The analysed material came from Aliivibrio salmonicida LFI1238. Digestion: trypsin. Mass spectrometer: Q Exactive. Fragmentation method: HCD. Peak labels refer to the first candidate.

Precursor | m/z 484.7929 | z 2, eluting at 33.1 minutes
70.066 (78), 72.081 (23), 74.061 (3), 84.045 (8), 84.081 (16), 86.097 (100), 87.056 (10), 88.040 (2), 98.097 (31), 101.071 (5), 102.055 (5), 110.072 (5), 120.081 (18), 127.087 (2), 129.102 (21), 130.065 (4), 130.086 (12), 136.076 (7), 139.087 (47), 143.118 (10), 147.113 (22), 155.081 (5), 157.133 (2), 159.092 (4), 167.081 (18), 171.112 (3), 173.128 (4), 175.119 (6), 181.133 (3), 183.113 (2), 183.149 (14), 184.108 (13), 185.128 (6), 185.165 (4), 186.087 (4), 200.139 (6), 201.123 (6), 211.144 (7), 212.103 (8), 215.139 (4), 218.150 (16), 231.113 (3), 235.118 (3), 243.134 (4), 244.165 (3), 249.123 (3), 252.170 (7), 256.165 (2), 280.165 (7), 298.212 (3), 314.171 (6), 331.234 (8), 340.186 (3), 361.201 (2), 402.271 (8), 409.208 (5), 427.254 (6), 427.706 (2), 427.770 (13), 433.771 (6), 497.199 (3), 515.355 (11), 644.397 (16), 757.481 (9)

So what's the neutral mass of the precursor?
The value is 967.571 Da, the product of (m/z − 1.00728) and 2.

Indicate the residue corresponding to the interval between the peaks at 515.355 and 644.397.
Observed 129.042, residue mass 129.043, matched to glutamate (E).

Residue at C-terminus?
K (lysine).

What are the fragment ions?
70.066 = imm. P, 84.045 = imm. E-H2O, 84.081 = imm. K-NH3, 86.097 = imm. L/I, 87.056 = a1, 102.055 = imm. E, 129.102 = y1-H2O, 130.086 = y1-NH3, 147.113 = y1, 157.133 = internal LA-CO, 183.149 = internal PL-CO, 184.108 = a2, 185.128 = internal LA, 200.139 = y2-H2O, 201.123 = y2-NH3, 211.144 = internal PL, 212.103 = b2, 215.139 = internal LE-CO, 218.150 = y2, 243.134 = internal LE, 256.165 = internal ALA, 298.212 = internal LAL, 314.171 = internal ELA, 331.234 = y3, 340.186 = internal PLE, 402.271 = y4, 427.254 = internal LELA, 427.770 = y8++, 515.355 = y5, 644.397 = y6, 757.481 = y7

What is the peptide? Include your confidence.
(+57.02)-GPLELALAK
Estimated confidence: 0.90

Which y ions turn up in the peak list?
y1, y2, y3, y4, y5, y6, y7 and y8.

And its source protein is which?
Glutamate--tRNA ligase (gltX, B6EJQ3), residues 389 to 397.

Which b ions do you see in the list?
b2.